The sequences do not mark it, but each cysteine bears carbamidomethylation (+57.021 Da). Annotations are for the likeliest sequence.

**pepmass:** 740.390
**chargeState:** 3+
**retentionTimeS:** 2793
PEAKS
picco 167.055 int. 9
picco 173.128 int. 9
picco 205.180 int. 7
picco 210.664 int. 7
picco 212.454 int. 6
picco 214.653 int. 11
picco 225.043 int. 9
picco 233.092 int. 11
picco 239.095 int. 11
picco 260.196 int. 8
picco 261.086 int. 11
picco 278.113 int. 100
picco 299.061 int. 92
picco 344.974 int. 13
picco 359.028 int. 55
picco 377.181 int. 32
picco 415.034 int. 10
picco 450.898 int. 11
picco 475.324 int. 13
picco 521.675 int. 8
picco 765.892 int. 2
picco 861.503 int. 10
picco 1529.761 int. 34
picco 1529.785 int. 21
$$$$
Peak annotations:
mz,ion
260.196,y(2)
261.086,b(2)-NH3
278.113,b(2)
377.181,b(3)
475.324,y(4)
1529.785,y(13)
Match: YNVISLPDNEKIQDDSKLK (probable, 90%)
Formula: C97H159N25O34
Calculated mass: 2218.1481 Da
Share of listed intensity explained: 37%
Backbone bonds with an ion: 5 of 18
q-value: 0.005
Protein match: BDBT FKBP like N-terminal domain-containing protein (GSPATT00002579001, A0DQ62)
Species: Paramecium tetraurelia
Residues whose order the peaks leave open: Y1-N2, I4-L6, P7-D15, S16-K17, L18-K19

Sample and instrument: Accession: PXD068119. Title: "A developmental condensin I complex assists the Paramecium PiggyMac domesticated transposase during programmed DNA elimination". Source organism: Paramecium tetraurelia. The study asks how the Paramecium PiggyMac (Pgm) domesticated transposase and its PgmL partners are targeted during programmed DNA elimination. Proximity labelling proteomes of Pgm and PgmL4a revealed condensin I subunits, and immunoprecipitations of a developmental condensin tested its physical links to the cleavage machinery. The peptides come from proteins digested with trypsin. The mass spectrometer used for acquisition was timsTOF Pro 2.